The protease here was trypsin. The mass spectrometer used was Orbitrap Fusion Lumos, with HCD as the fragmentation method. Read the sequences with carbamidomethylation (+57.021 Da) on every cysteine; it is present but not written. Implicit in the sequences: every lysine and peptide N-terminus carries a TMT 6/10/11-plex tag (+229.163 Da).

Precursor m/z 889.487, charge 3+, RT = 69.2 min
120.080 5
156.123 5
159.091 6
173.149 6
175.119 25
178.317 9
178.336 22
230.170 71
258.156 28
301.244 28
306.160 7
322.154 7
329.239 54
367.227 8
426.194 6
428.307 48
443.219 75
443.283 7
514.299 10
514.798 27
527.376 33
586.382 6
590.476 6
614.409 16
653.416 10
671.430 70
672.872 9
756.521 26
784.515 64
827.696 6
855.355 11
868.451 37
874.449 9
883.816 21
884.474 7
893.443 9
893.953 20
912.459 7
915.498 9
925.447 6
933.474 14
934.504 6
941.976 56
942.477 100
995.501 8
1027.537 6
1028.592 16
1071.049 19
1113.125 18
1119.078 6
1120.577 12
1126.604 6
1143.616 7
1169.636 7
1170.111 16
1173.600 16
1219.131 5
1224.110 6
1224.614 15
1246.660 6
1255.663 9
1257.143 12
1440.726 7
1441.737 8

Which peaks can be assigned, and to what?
[(175.12, "y1+ +R"), (306.16, "y2+ +M"), (443.22, "y3+ +H"), (915.50, "y5+ +KD"), (1028.59, "y6+ +L"), (514.80, "y6++"), (1143.62, "y7+ +D"), (893.44, "y13++"), (941.98, "y14++ +P"), (329.24, "b1+ +V"), (428.31, "b2+ +V"), (527.38, "b3+ +V"), (614.41, "b4+ +S"), (671.43, "b5+ +G"), (784.52, "b6+ +L"), (426.19, "y3-NH3+"), (1440.73, "y9-NH3+"), (653.42, "b5-H2O+"), (301.24, "a1+"), (756.52, "a6+"), (883.82, "precursor-NH3+++"), (159.09, "imm. W"), (230.17, "whole tag"), (942.48, "y14++ M+1"), (1441.74, "y9-NH3+ M+1")]

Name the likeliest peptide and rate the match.
VVVSGLPPSGSWQDLKDHMR [firm]

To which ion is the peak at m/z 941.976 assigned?
The ion y14++ accounts for m/z 941.976: the last 14 residues (PPSGSWQDLKDHMR), charge 2+.